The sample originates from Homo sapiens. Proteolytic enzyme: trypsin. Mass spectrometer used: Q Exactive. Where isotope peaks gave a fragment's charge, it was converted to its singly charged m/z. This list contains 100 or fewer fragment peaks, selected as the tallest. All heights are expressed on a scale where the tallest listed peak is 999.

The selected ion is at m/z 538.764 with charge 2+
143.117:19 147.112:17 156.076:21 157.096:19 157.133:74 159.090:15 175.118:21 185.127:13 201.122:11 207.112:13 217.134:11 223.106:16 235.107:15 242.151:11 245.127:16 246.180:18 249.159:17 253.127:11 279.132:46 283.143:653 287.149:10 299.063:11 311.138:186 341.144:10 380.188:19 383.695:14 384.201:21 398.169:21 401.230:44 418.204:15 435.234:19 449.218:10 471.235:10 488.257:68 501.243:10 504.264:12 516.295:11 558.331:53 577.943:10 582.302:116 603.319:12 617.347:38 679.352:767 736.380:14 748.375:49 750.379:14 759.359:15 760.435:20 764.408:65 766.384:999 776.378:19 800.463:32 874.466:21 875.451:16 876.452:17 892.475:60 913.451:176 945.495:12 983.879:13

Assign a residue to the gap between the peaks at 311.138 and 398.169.
Delta = 87.031; match: serine (S) (residue mass 87.032).

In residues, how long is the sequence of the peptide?
8 residues long.

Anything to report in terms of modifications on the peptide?
No reportable modification.

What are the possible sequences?
YFSPFRPY
Confidence: 99%

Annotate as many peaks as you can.
207.112	int(FS-CO)
217.134	int(PF-CO)
235.107	int(FS)
245.127	int(PF)
279.132	y2+
283.143	a2+
311.138	b2+
383.695	y6++
398.169	b3+
401.230	int(PFR)
418.204	y3-NH3+
435.234	y3+
488.257	int(SPFR)
582.302	y4+
679.352	y5+
748.375	y6-H2O+
766.384	y6+
913.451	y7+

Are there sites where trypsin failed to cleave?
No missed cleavages.